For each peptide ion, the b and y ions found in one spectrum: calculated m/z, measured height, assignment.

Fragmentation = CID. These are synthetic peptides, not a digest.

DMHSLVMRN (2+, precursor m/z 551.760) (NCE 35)
```
289.162 | 50 "y2"
384.134 | 240 "b3"
420.202 | 989 "y3"
428.727 | 999 "y7 2+"
471.166 | 130 "b4"
485.733 | 739 "b8 2+"
494.247 | 310 "y8 2+"
519.271 | 340 "y4"
584.250 | 90 "b5"
632.355 | 320 "y5"
683.318 | 140 "b6"
719.387 | 819 "y6"
814.359 | 40 "b7"
856.446 | 90 "y7"
970.460 | 20 "b8"
```

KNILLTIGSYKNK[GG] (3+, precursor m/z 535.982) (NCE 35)
```
243.145 | 20 "b2"
261.156 | 150 "y1"
291.702 | 10 "b5 2+"
333.682 | 190 "y4 2+"
342.226 | 130 "b6 2+"
356.229 | 50 "b3"
375.199 | 210 "y2"
377.198 | 300 "y5 2+"
398.768 | 110 "b7 2+"
405.709 | 579 "y6 2+"
427.279 | 190 "b8 2+"
462.251 | 430 "y7 2+"
469.313 | 130 "b4"
470.795 | 240 "b9 2+"
503.294 | 460 "y3"
512.775 | 160 "y8 2+"
552.327 | 60 "b10 2+"
569.317 | 70 "y9 2+"
582.397 | 350 "b5"
616.374 | 100 "b11 2+"
625.859 | 20 "y10 2+"
666.357 | 649 "y4"
673.396 | 230 "b12 2+"
682.401 | 230 "y11 2+"
683.445 | 979 "b6"
739.422 | 260 "y12 2+"
753.389 | 559 "y5"
796.529 | 410 "b7"
810.410 | 999 "y6"
853.551 | 130 "b8"
923.495 | 70 "y7"
940.583 | 120 "b9"
1024.542 | 10 "y8"
1103.646 | 30 "b10"
1137.626 | 10 "y9"
```

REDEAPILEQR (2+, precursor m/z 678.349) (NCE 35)
```
286.151 | 180 "b2"
303.178 | 659 "y2"
329.698 | 10 "y5 2+"
349.659 | 10 "b6 2+"
401.178 | 859 "b3"
432.220 | 50 "y3"
462.743 | 20 "b8 2+"
478.264 | 40 "y8 2+"
527.264 | 30 "b9 2+"
530.221 | 350 "b4"
535.777 | 10 "y9 2+"
545.304 | 50 "y4"
591.293 | 20 "b10 2+"
600.299 | 40 "y10 2+"
601.258 | 210 "b5"
658.388 | 50 "y5"
698.310 | 10 "b6"
755.441 | 220 "y6"
811.394 | 250 "b7"
826.478 | 460 "y7"
924.479 | 280 "b8"
955.521 | 849 "y8"
1053.521 | 999 "b9"
1070.548 | 140 "y9"
1181.580 | 160 "b10"
1199.590 | 130 "y10"
```

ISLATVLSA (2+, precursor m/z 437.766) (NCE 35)
```
177.087 | 333 "y2"
201.123 | 129 "b2"
290.171 | 999 "y3"
314.207 | 37 "b3"
385.245 | 277 "b4"
389.239 | 481 "y4"
486.292 | 462 "b5"
490.287 | 167 "y5"
585.361 | 888 "b6"
698.445 | 462 "b7"
761.440 | 37 "y8"
785.477 | 129 "b8"
```

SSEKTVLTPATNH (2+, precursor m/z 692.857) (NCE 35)
```
270.120 | 41 "y2"
371.167 | 41 "y3"
423.732 | 21 "b8 2+"
432.209 | 124 "b4"
442.204 | 41 "y4"
533.257 | 206 "b5"
539.257 | 999 "y5"
541.304 | 103 "y10 2+"
605.825 | 103 "y11 2+"
615.322 | 51 "b12 2+"
632.325 | 319 "b6"
640.305 | 649 "y6"
745.409 | 402 "b7"
753.389 | 433 "y7"
846.457 | 649 "b8"
852.457 | 288 "y8"
953.505 | 474 "y9"
1014.547 | 41 "b10"
1115.594 | 62 "b11"
1229.637 | 258 "b12"
```

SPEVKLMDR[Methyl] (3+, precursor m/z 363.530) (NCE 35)
```
185.092 | 272 "b2"
189.135 | 91 "y1"
274.647 | 136 "y4 2+"
304.162 | 182 "y2"
314.135 | 136 "b3"
327.695 | 182 "b6 2+"
338.694 | 182 "y5 2+"
388.228 | 545 "y6 2+"
413.203 | 91 "b4"
435.202 | 227 "y3"
452.750 | 999 "y7 2+"
501.276 | 681 "y8 2+"
548.286 | 136 "y4"
```

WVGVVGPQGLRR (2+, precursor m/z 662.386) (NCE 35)
```
286.155 | 521 "b2"
331.220 | 87 "y2"
343.176 | 521 "b3"
363.722 | 130 "y6 2+"
392.233 | 304 "y7 2+"
441.767 | 174 "y8 2+"
442.245 | 478 "b4"
444.304 | 130 "y3"
491.301 | 261 "y9 2+"
501.326 | 174 "y4"
519.812 | 739 "y10 2+"
541.313 | 304 "b5"
569.346 | 652 "y11 2+"
575.330 | 130 "b11 2+"
598.335 | 999 "b6"
695.388 | 87 "b7"
726.437 | 304 "y6"
783.458 | 608 "y7"
823.446 | 174 "b8"
880.468 | 87 "b9"
882.527 | 565 "y8"
981.595 | 87 "y9"
1038.617 | 261 "y10"
1137.685 | 43 "y11"
1149.653 | 608 "b11"
```

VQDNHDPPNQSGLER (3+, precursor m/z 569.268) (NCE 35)
```
175.119 | 20 "y1"
228.134 | 100 "b2"
304.162 | 60 "y2"
343.161 | 20 "b3"
345.182 | 50 "y6 2+"
355.149 | 70 "b6 2+"
402.204 | 20 "y7 2+"
403.675 | 40 "b7 2+"
417.246 | 50 "y3"
450.730 | 110 "y8 2+"
452.201 | 70 "b8 2+"
457.204 | 20 "b4"
474.267 | 450 "y4"
499.257 | 999 "y9 2+"
509.223 | 190 "b9 2+"
556.770 | 100 "y10 2+"
561.299 | 899 "y5"
594.263 | 40 "b5"
616.768 | 170 "b11 2+"
625.300 | 10 "y11 2+"
645.279 | 30 "b12 2+"
682.321 | 70 "y12 2+"
689.358 | 250 "y6"
701.821 | 60 "b13 2+"
709.290 | 799 "b6"
739.835 | 889 "y13 2+"
766.342 | 50 "b14 2+"
803.401 | 200 "y7"
806.343 | 100 "b7"
900.453 | 40 "y8"
903.396 | 10 "b8"
997.506 | 70 "y9"
1017.438 | 40 "b9"
```

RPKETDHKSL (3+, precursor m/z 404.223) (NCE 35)
```
132.102 | 68 "y1"
219.134 | 159 "y2"
242.648 | 227 "y4 2+"
254.161 | 272 "b2"
256.153 | 114 "b4 2+"
300.161 | 45 "y5 2+"
306.677 | 23 "b5 2+"
347.229 | 159 "y3"
350.685 | 250 "y6 2+"
364.190 | 409 "b6 2+"
382.256 | 295 "b3"
415.206 | 45 "y7 2+"
432.720 | 250 "b7 2+"
479.254 | 159 "y8 2+"
484.288 | 272 "y4"
496.767 | 999 "b8 2+"
511.299 | 159 "b4"
527.780 | 45 "y9 2+"
540.283 | 681 "b9 2+"
599.315 | 45 "y5"
700.362 | 45 "y6"
727.373 | 136 "b6"
864.432 | 45 "b7"
```

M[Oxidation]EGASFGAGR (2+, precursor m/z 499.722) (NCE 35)
```
175.119 | 20 "y1"
232.140 | 100 "y2"
277.085 | 260 "b2"
297.653 | 10 "y6 2+"
303.178 | 60 "y3"
334.107 | 190 "b3"
360.199 | 380 "y4"
361.683 | 30 "y8 2+"
405.144 | 280 "b4"
492.176 | 100 "b5"
507.267 | 310 "y5"
594.299 | 719 "y6"
639.244 | 60 "b6"
665.337 | 220 "y7"
696.266 | 30 "b7"
722.358 | 999 "y8"
767.303 | 50 "b8"
851.401 | 90 "y9"
```

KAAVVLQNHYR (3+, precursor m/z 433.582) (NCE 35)
```
175.119 | 30 "y1"
200.139 | 20 "b2"
238.124 | 30 "y3 2+"
291.702 | 20 "b6 2+"
295.146 | 40 "y4 2+"
338.182 | 120 "y2"
359.175 | 40 "y5 2+"
370.245 | 30 "b4"
412.753 | 30 "b8 2+"
415.717 | 160 "y6 2+"
465.251 | 200 "y7 2+"
469.313 | 110 "b5"
475.241 | 120 "y3"
481.283 | 40 "b9 2+"
514.785 | 210 "y8 2+"
550.304 | 999 "y9 2+"
562.814 | 30 "b10 2+"
582.397 | 70 "b6"
585.823 | 999 "y10 2+"
589.284 | 220 "y4"
710.456 | 20 "b7"
717.343 | 130 "y5"
830.427 | 80 "y6"
929.495 | 30 "y7"
```

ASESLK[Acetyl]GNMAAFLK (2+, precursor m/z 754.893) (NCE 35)
```
260.197 | 120 "y2"
288.119 | 30 "b3"
375.151 | 30 "b4"
397.715 | 10 "y7 2+"
407.265 | 250 "y3"
478.302 | 230 "y4"
480.726 | 30 "b9 2+"
488.235 | 150 "b5"
511.279 | 30 "y9 2+"
549.340 | 140 "y5"
551.763 | 20 "b11 2+"
567.821 | 70 "y10 2+"
611.337 | 110 "y11 2+"
658.341 | 270 "b6"
675.858 | 180 "y12 2+"
680.380 | 80 "y6"
681.840 | 140 "b13 2+"
715.362 | 80 "b7"
719.374 | 50 "y13 2+"
794.423 | 130 "y7"
829.405 | 50 "b8"
851.444 | 999 "y8"
960.445 | 70 "b9"
1021.550 | 689 "y9"
1031.483 | 130 "b10"
1102.520 | 160 "b11"
1134.634 | 180 "y10"
1221.666 | 150 "y11"
1249.588 | 140 "b12"
1362.672 | 130 "b13"
```